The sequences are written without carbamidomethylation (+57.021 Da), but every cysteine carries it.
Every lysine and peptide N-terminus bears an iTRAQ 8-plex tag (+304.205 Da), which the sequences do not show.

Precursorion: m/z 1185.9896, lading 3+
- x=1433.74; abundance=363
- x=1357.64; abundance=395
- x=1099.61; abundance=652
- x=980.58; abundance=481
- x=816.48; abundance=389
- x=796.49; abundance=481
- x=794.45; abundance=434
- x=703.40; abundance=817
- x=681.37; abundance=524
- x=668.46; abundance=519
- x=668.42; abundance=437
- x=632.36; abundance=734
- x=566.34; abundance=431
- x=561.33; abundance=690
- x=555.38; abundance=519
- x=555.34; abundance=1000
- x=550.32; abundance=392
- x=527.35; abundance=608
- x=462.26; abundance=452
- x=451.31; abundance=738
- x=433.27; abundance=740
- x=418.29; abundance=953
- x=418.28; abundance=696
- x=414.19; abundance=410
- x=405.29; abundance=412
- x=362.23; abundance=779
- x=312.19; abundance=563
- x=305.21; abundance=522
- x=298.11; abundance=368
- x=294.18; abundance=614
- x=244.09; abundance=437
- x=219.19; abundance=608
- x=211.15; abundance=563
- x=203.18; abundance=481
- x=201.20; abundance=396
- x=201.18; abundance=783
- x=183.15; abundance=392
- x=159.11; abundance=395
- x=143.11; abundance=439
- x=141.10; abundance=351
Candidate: LHLQSTDYGNFLANEASPLTVSVIDDK
Est. probability: 90%
Chemical formula: C144[13C]14H251N39[15N]2O51
Theoretical neutral mass: 3554.8718 Da
Cleavages seen: 9 of 26
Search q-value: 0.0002
Protein match: ATPase H+ transporting V0 subunit D1 (Atp6v0d1, F7FFW7)
Taxon: Rattus norvegicus
Residues the ladder does not order: L3-Q4, S5-D7, Y8-N10, F11-V23
Ion assignments: 294.18 -> internal PLT-18 | 305.21 -> tag ion | 312.19 -> internal PLT | 418.29 -> b1 | 433.27 -> b5-18(2+) | 451.31 -> y1 | 527.35 -> a2 | 555.34 -> b2 | 566.34 -> y2 | 681.37 -> y3 | 794.45 -> y4 | 796.49 -> b4 | 1099.61 -> b7 | 1433.74 -> b10

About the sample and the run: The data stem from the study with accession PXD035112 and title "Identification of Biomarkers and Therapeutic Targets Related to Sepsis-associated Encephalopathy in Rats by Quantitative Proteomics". Biological source: Rattus norvegicus. Sample details: strain: Sprague-Dawley; material: whole brain tissue; time: 24 h after surgery; mixed groups: cecal ligation and puncture sepsis and sham surgery. Enzyme used for proteolysis: trypsin. Which instrument? TripleTOF 5600.